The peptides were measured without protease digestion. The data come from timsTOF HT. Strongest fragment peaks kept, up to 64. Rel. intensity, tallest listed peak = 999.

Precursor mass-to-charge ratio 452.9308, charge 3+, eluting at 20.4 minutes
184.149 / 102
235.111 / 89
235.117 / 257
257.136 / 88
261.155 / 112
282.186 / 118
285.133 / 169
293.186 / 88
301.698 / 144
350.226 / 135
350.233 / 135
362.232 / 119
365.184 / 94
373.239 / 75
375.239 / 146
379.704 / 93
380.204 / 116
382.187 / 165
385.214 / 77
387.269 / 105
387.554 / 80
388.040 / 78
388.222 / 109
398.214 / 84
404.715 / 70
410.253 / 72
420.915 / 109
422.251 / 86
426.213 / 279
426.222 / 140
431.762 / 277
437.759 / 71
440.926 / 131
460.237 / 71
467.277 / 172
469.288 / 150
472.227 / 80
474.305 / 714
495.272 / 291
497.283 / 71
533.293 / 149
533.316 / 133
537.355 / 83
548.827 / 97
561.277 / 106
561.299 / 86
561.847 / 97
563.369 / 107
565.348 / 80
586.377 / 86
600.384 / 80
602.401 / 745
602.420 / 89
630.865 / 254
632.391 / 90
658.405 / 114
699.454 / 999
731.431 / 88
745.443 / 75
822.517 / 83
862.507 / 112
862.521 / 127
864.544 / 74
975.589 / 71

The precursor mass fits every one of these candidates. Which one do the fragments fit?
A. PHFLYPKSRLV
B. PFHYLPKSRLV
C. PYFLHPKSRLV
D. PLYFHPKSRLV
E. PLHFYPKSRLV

PHFLYPKSRLV, labeled A.

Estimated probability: 0.99
Identified fragments: y6 = 699.45; y5 = 602.40; y4 = 474.31; b4 = 495.27; y7^2 = 431.76; b2 = 235.12; a4 = 467.28; internal-HF = 285.13; b3 = 382.19; internal-PKSR = 469.29; y5^2 = 301.70; y6^2 = 350.23; y7 = 862.52; y3 = 387.27; y9^2 = 561.85; y5-NH3^2 = 293.19; y8 = 975.59